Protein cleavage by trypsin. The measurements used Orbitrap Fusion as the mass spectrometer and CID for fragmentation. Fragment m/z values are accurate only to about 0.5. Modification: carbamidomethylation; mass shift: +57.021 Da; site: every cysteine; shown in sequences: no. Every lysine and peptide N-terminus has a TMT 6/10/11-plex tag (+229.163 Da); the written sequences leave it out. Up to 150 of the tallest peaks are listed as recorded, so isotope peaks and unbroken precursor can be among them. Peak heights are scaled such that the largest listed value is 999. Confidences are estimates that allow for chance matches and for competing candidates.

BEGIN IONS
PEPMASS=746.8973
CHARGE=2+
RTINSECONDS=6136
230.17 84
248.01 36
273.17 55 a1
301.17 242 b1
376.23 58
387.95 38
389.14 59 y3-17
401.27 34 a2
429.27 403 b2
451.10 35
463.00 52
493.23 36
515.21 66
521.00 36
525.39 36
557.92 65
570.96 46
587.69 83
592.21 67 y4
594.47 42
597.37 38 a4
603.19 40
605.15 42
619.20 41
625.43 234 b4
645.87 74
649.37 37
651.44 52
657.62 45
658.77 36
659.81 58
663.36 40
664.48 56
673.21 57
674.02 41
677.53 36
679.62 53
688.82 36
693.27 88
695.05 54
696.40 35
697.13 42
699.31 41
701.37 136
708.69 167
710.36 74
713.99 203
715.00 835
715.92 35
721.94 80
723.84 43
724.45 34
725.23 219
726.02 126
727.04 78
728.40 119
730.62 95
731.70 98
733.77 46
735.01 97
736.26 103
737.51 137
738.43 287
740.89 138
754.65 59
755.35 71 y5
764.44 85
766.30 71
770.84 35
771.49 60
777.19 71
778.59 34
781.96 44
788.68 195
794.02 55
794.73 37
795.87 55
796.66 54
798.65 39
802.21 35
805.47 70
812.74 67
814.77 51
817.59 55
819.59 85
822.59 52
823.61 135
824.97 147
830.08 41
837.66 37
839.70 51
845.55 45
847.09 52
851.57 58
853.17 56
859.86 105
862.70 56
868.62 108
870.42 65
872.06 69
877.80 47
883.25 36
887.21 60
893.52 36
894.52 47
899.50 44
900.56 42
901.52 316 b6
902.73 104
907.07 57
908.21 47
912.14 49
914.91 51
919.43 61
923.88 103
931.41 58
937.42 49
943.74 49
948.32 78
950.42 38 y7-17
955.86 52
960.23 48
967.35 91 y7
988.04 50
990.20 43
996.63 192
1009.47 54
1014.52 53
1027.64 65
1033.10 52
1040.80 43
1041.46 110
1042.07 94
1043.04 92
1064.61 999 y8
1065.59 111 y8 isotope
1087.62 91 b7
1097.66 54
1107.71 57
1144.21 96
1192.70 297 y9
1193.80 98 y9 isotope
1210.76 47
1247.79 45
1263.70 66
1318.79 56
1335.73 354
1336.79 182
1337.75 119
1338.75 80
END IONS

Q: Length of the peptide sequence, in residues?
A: 10 residues in total.

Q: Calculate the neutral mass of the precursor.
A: 1491.780 Da. Working: subtract the proton mass 1.00728 from the m/z, then multiply by 2.

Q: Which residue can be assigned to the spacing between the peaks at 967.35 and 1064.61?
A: A residue mass of 97.05, that of proline (P), matches the observed gap of 97.26.

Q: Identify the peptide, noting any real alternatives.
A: AQPVLYWCAR, 99%